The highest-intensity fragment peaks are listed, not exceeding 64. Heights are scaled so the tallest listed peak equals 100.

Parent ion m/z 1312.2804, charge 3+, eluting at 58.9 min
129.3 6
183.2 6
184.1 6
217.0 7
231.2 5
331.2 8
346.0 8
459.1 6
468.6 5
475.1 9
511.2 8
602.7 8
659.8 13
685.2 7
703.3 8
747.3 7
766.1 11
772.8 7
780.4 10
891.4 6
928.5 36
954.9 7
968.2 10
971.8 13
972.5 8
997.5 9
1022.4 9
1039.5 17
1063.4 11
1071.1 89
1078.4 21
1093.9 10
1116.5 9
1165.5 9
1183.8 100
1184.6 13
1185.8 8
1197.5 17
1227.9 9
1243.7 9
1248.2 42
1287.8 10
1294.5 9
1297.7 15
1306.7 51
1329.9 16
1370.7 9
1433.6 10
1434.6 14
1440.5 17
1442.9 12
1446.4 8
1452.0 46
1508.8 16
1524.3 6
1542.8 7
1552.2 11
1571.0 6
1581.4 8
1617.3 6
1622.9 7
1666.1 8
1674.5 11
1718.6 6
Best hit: SEEELDESNPFYEPKPTSPNNLVNTVQEGETERR, 0.99
Mods: none; Elemental formula: C166H256N46O65; Mass error: +1.3 ppm; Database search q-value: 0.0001; Taxon: Mus musculus; Residues the ladder does not order: S1-E2, P10-F11, P14-K15, P19-N21, L22-V23, T25-E28, G29-E32
Fragment matches: 331.2 -> y(2), 747.3 -> y(6), 602.7 -> y(10)++, 659.8 -> y(11)++, 766.1 -> y(13)++, 928.5 -> y(16)++, 971.8 -> y(17)++, 1022.4 -> y(18)++, 1071.1 -> y(19)++, 1183.8 -> y(21)++, 1248.2 -> y(22)++, 1329.9 -> y(23)++, 1452.0 -> y(25)++, 968.2 -> y(25)+++, 1508.8 -> y(26)++, 1552.2 -> y(27)++, 1078.4 -> y(28)+++, 1674.5 -> y(29)++, 1116.5 -> y(29)+++, 1197.5 -> y(31)+++, 217.0 -> b(2), 346.0 -> b(3), 475.1 -> b(4), 703.3 -> b(6), 1440.5 -> b(12), 1442.9 -> y(25)-H2O++, 685.2 -> b(6)-H2O, 891.4 -> a(8)

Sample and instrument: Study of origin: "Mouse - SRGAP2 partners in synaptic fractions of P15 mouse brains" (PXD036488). The sample analysed here came from Mus musculus. The sample: strain: Swiss; material: brain synaptic membrane fraction; time: postnatal day 15; extract: co-immunoprecipitation, on-bead tryptic digest. The proteins were cleaved with trypsin. The spectra come from Orbitrap Fusion, and fragmentation was by HCD. MS2 resolution: low (0.5 m/z tolerance).